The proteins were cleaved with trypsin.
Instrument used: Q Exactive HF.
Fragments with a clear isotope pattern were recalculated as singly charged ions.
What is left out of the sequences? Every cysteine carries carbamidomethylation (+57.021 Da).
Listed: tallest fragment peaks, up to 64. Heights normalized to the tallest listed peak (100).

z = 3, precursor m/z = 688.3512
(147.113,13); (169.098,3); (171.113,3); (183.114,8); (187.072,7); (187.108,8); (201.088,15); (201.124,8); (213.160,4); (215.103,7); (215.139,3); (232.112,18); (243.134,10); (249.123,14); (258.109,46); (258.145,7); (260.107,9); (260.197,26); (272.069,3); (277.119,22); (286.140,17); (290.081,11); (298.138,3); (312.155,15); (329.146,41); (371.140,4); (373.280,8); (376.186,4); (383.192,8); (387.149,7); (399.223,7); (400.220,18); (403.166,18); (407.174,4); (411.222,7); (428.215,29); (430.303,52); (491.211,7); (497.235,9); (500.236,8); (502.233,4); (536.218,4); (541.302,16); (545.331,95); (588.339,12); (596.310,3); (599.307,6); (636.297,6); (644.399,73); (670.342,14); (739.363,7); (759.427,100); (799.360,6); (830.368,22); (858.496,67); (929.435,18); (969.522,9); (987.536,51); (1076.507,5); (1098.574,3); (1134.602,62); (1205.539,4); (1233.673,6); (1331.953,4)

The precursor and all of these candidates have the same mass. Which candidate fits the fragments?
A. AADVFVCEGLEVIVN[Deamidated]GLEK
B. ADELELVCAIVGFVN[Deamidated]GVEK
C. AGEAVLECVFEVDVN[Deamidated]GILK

The answer is C. Series b and y, matched ions: 2 for A, 2 for B and 20 for C.

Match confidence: 99%
Labelled peaks: [(759.427, "y7"), (545.331, "y5"), (644.399, "y6"), (858.496, "y8"), (1134.602, "y10"), (430.303, "y4"), (987.536, "y9"), (258.109, "b3"), (329.146, "b4"), (428.215, "b5"), (260.197, "y2"), (277.119, "int FE"), (830.368, "b8"), (232.112, "int CV-CO"), (400.220, "a5"), (929.435, "b9"), (403.166, "int LEC"), (286.140, "int N[Deamidated]GI"), (541.302, "b6"), (201.088, "int EA"), (670.342, "b7"), (249.123, "int FE-CO"), (147.113, "y1"), (290.081, "int EC"), (243.134, "int LE"), (969.522, "y9-H2O"), (260.107, "int CV"), (187.108, "int VD-CO"), (373.280, "y3"), (399.223, "int N[Deamidated]GIL"), (215.103, "int VD"), (491.211, "int FEVD"), (187.072, "int GE"), (387.149, "int DVN[Deamidated]G"), (1233.673, "y11"), (1076.507, "b10"), (376.186, "int VFE"), (407.174, "int CVF"), (213.160, "int VL"), (502.233, "int VLEC"), (536.218, "int ECVF"), (1205.539, "b11"), (215.139, "int LE-CO"), (171.113, "int AV"), (272.069, "int EC-H2O")]